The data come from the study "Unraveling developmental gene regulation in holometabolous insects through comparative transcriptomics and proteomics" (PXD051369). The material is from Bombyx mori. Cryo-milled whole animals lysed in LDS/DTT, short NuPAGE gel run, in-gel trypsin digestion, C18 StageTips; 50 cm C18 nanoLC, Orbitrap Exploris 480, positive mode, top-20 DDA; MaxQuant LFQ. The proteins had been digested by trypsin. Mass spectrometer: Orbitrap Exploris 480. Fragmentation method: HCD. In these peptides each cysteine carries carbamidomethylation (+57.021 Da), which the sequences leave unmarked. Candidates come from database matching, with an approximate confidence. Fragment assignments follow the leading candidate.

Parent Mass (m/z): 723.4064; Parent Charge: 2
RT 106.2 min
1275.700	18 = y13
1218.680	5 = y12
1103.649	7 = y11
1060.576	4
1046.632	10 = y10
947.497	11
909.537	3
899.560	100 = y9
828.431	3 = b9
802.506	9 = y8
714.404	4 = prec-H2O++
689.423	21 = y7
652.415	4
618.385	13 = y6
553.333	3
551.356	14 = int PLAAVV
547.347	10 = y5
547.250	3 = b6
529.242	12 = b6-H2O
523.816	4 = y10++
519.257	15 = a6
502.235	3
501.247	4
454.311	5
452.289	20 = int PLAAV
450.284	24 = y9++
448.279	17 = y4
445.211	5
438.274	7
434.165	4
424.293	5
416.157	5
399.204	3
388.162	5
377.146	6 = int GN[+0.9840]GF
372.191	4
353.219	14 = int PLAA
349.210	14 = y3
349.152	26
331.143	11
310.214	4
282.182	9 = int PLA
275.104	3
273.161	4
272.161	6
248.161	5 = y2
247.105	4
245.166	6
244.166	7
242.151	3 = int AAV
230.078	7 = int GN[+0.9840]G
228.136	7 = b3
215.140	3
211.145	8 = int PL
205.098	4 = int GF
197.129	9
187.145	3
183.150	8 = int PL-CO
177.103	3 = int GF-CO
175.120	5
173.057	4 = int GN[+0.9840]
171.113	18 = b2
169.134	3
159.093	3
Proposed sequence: GIGN[+0.9840]GFPLAAVVTTK (firm, 99%)
Mods: deamidation on N4 | Formula: C66H108N16O20 | Calculated mass: 1444.7926 Da | Error: +3.9 ppm | Matched intensity: 71% | Bond coverage: 12 of 14 | Neutral mass: 1444.798 Da | Order not shown by the fragments: G1-I2, T14-K15